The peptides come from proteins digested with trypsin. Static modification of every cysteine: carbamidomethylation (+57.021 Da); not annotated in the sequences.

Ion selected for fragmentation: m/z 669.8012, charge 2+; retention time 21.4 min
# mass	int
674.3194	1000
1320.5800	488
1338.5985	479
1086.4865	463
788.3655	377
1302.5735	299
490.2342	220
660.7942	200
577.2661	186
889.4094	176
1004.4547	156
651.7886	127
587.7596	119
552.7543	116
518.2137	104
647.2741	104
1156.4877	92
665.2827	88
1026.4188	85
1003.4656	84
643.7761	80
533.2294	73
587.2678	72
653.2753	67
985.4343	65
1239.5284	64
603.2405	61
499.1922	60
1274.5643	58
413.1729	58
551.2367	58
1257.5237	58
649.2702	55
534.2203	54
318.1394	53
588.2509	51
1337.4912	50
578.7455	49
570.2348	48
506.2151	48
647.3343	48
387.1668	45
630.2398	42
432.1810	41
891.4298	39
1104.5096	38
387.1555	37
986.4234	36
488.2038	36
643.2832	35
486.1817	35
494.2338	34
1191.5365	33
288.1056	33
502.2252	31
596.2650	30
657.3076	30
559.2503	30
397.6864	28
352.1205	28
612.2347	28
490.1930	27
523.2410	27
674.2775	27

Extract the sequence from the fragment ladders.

Neutral precursor mass: 1337.588 Da, from m/z 669.8012 at charge 2+.

The y series is read from the C-terminus and starts from water plus a proton (19.018):
y ion 490.2342: +471.2164 = a stretch of undetermined residues
y ion 577.2661: +87.0319 = S
y ion 674.3194: +97.0533 = P
y ion 788.3655: +114.0461 = N
y ion 889.4094: +101.0439 = T
y ion 1003.4656: +114.0562 = N
y ion 1104.5096: +101.0440 = T
y ion 1191.5365: +87.0269 = S
Spacing between the final y ion and MH+: 147.06 = F

b ions read from the N-terminal end; the starting point is a proton (1.007):
b ion 551.2367: +550.2294 = a stretch of undetermined residues
b ion 665.2827: +114.0460 = N

Result: FSTNTNPS[471.2164 Da], incomplete where a mass is shown.

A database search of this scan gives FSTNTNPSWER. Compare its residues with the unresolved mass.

471.2164: WER, 471.223 by calculation
Its calculated mass is 1337.600 Da, and the precursor gives 1337.588.

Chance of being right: 99%
Fragment ions:
* 318.14 = b3-H2O
* 432.18 = b4-H2O
* 490.23 = y3
* 502.23 = y8^2
* 533.23 = b5-H2O
* 534.22 = b5-NH3
* 551.24 = b5
* 552.75 = y9^2
* 559.25 = y4-H2O
* 577.27 = y4
* 587.27 = y10-H2O^2
* 587.76 = y10-NH3^2
* 596.27 = y10^2
* 647.27 = b6-H2O
* 657.31 = y5-NH3
* 660.79 = prec-H2O^2
* 665.28 = b6
* 674.32 = y5
* 788.37 = y6
* 889.41 = y7
* 985.43 = y8-H2O
* 986.42 = y8-NH3
* 1003.47 = y8
* 1086.49 = y9-H2O
* 1104.51 = y9
* 1191.54 = y10
* 1338.60 = prec